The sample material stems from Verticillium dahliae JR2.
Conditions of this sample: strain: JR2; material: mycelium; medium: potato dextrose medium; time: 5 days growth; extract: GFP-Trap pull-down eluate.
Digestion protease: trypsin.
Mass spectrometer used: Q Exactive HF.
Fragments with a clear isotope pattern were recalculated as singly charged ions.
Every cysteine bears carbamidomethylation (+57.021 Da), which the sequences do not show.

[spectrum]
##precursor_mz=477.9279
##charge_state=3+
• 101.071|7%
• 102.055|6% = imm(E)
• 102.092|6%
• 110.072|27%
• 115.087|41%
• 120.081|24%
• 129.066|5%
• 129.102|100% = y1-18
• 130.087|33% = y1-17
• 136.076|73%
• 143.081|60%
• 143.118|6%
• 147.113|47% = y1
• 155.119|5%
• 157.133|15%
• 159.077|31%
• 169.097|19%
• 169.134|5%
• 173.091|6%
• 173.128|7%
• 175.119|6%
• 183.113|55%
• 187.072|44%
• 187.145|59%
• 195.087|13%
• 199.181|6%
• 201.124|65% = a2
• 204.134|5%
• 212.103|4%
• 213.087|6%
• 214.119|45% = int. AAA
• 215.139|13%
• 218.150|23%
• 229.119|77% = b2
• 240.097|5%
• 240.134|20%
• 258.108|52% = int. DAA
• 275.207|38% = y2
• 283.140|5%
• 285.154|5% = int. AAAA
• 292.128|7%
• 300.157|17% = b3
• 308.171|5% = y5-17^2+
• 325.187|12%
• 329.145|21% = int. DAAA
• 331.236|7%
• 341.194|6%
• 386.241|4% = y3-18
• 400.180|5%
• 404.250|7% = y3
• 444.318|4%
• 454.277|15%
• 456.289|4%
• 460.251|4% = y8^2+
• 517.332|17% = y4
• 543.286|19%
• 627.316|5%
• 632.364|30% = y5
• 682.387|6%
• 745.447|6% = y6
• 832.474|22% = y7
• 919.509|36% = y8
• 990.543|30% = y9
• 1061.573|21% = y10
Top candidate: LDAAAASSLDLEKK - very strong
Chemical formula: C61H106N16O23 | Calculated mass: 1430.7617 Da | Error: +0.1 ppm | Cleavages seen: 12 of 13 | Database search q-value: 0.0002 | Protein: Transaldolase (BJF96_g5255, A0A444RSW9) | Location: 264-277 | Stretches of unproven order: L1-D2